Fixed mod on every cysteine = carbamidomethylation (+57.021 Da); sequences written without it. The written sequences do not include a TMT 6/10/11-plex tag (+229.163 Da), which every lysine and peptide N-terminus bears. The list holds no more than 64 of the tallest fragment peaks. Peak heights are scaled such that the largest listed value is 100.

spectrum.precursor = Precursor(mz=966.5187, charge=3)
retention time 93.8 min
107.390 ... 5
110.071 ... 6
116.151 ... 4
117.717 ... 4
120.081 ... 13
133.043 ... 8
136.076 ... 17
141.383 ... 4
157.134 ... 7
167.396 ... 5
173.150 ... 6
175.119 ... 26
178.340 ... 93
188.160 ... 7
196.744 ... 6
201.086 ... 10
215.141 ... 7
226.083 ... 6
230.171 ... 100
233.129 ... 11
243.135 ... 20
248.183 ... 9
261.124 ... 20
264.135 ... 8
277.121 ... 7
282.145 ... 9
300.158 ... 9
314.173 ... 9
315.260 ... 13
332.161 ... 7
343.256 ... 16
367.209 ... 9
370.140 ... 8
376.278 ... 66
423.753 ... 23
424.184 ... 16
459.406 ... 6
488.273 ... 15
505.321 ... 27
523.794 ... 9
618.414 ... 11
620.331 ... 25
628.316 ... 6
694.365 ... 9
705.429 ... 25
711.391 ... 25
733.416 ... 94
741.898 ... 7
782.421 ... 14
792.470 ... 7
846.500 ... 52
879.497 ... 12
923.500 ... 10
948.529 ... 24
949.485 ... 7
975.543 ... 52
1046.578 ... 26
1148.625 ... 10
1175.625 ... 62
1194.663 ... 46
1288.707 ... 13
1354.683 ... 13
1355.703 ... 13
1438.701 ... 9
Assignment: FGEGLLEAELAALCPTTLAPYYLR (near certain)
Calculated monoisotopic mass: 2896.5248 Da
Error: +3.3 ppm
Matched intensity: 51%
Cleavages seen: 12 of 23
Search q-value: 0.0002
Measured neutral mass: 2896.534 Da
Order not fixed by the main ion series: F1-G4, A11-L13, P15-L18, P20-L23
Explained peaks: [(230.171, "tag ion"), (733.416, "b5"), (1175.625, "b9"), (975.543, "b7"), (846.500, "b6"), (1194.663, "y10"), (175.119, "y1"), (1046.578, "b8"), (711.391, "y5"), (620.331, "b4"), (136.076, "imm. Y"), (782.421, "y6"), (1354.683, "y11"), (120.081, "imm. F"), (1288.707, "b10"), (282.145, "internal EGL-H2O"), (300.158, "internal EGL"), (694.365, "y5-NH3"), (314.173, "internal LEA"), (133.043, "imm. C(cam)"), (332.161, "internal APY")]

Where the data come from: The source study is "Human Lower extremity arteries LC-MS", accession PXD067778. This one is from Homo sapiens. Recorded for this sample: material: lower extremity artery. Digestion of the proteins employed trypsin. Run on TripleTOF 5600, fragmented with HCD.